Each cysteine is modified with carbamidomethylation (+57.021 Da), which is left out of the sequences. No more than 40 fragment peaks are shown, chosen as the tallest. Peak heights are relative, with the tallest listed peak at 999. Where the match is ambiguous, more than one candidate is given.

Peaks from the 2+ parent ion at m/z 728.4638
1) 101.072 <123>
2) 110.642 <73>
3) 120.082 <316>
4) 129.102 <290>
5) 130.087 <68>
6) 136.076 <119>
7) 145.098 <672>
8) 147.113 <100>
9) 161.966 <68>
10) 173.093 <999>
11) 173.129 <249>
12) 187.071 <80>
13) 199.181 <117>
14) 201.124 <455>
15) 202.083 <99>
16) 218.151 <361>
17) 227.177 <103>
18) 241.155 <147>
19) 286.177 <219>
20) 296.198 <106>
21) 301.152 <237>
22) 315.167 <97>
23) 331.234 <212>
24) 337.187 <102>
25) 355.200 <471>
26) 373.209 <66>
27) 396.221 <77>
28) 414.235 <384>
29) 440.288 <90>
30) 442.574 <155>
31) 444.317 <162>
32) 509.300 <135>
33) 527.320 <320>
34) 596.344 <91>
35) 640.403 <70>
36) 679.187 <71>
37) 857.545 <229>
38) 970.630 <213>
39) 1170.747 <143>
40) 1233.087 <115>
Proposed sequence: TAISILSNVLLIAK, 0.99
Chemical formula: C67H122N16O19
Precursor mass error: +4.0 ppm
Matched intensity: 71%
Cleavages seen: 9 of 13
Neutral mass: 1454.913 Da
Order taken from the database: T1-A2, S7-L10
Assigned peaks:
1) 101.072 <123> "n/a"
2) 110.642 <73> "n/a"
3) 120.082 <316> "n/a"
4) 129.102 <290> "y1-H2O"
5) 130.087 <68> "y1-NH3"
6) 136.076 <119> "n/a"
7) 145.098 <672> "a2"
8) 147.113 <100> "y1"
9) 161.966 <68> "n/a"
10) 173.093 <999> "b2"
11) 173.129 <249> "n/a"
12) 187.071 <80> "n/a"
13) 199.181 <117> "internal-IL-CO"
14) 201.124 <455> "y2-NH3"
15) 202.083 <99> "internal-SN"
16) 218.151 <361> "y2"
17) 227.177 <103> "internal-IL"
18) 241.155 <147> "n/a"
19) 286.177 <219> "b3"
20) 296.198 <106> "n/a"
21) 301.152 <237> "internal-SNV"
22) 315.167 <97> "internal-LSN"
23) 331.234 <212> "y3"
24) 337.187 <102> "n/a"
25) 355.200 <471> "b4-H2O"
26) 373.209 <66> "b4"
27) 396.221 <77> "n/a"
28) 414.235 <384> "internal-LSNV"
29) 440.288 <90> "internal-NVLL"
30) 442.574 <155> "n/a"
31) 444.317 <162> "y4"
32) 509.300 <135> "n/a"
33) 527.320 <320> "n/a"
34) 596.344 <91> "n/a"
35) 640.403 <70> "n/a"
36) 679.187 <71> "n/a"
37) 857.545 <229> "y8"
38) 970.630 <213> "y9"
39) 1170.747 <143> "y11"
40) 1233.087 <115> "n/a"

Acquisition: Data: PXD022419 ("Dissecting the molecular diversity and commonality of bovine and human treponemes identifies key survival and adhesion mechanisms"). Conditions of this sample: organism: Treponema sp. T19; material: cell pellet. Peptides were produced with trypsin as the protease. Run on Q Exactive.